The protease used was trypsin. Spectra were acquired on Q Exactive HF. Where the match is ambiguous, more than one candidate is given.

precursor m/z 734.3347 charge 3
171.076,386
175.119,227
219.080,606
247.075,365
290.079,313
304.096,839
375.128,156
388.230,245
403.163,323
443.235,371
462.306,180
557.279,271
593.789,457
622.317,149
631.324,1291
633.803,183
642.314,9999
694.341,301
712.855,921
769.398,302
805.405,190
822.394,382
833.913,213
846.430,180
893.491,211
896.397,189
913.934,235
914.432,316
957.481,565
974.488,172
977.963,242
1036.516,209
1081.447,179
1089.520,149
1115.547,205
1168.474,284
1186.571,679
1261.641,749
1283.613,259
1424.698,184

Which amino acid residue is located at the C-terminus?
Arginine, symbol R.

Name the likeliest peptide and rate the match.
1. DMGAC(+57.02)EIYPQTIQHNPNGR (99%)

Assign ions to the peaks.
175.119 (y1), 219.080 (a2), 247.075 (b2), 304.096 (b3), 375.128 (b4), 403.163 (int. C(+57.02)EI), 443.235 (y4), 557.279 (y5), 622.317 (y11-H2O++), 631.324 (y11++), 694.341 (y6), 712.855 (y12++), 769.398 (y13++), 822.394 (y7), 833.913 (y14++), 913.934 (y15++), 914.432 (y15++ M+1), 977.963 (y17++), 1036.516 (y9), 1261.641 (y11), 1424.698 (y12)
Probable co-eluting peptide: LAPPDQLTEDNVR (2+, m/z 734.38): 388.230 (y3), 846.430 (y7), 974.488 (y8), 1089.520 (y9), 1186.571 (y10)